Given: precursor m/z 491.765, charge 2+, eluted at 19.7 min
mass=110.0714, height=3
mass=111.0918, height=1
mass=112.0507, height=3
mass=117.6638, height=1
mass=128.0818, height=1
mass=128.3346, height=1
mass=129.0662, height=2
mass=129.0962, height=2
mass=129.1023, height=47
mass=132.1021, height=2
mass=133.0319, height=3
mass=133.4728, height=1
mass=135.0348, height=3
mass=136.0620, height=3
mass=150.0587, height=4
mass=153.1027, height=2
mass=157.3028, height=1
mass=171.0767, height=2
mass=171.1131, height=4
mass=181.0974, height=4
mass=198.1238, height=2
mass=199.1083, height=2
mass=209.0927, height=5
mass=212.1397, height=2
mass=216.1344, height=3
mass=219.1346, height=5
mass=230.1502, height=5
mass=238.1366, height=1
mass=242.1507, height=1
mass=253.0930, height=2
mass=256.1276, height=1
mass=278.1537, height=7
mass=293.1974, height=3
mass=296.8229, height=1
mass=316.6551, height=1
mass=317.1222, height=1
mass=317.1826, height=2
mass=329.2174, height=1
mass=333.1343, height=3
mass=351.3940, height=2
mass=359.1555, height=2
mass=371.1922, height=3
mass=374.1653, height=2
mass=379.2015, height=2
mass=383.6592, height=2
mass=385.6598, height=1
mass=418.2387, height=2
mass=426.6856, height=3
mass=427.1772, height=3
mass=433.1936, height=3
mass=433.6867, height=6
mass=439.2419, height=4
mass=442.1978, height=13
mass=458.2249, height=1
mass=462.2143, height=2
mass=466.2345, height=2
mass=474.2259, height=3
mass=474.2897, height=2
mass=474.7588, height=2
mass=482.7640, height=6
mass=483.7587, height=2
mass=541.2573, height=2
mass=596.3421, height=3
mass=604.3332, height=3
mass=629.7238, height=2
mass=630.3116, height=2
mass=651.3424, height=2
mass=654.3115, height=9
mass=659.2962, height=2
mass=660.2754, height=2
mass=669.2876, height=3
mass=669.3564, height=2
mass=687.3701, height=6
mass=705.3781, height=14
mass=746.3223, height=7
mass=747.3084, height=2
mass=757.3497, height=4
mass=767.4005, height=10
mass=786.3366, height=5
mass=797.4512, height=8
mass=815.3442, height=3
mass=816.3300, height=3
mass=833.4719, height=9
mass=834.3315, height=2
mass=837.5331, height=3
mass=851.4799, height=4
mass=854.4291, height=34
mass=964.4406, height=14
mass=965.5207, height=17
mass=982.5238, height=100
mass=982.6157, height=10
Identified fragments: 150.0587 y1; 198.1238 b2-18; 199.1083 b2-17; 216.1344 b2; 278.1537 y2; 317.1826 internal STK; 329.2174 b3; 379.2015 y3; 466.2345 y4; 482.7640 precursor-18(2+); 604.3332 b6; 654.3115 y6; 687.3701 b7-18; 705.3781 b7; 767.4005 y7; 833.4719 b8; 854.4291 y8; 982.5238 precursor
First choice: KSISTSTKM
Match probability: 99%
Alternative assignments: nothing close
Mods: none; Calculated monoisotopic mass: 981.5165 Da; Bonds covered: 7 of 8; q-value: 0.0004; Source protein: DnaJ homolog subfamily B member 6 (DNAJB6, O75190); Taxon: Homo sapiens; Measured neutral mass: 981.515 Da; Stretches of unproven order: S4-T5

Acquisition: Organism of origin: Homo sapiens. Experimental condition: material: primary tumor tissue (colon); clinical group: mucinous adenocarcinoma; extract: HLA class I peptides (W6/32 immunoprecipitation). No enzymatic digestion preceded the measurement of these peptides. Source instrument: Orbitrap Ascend.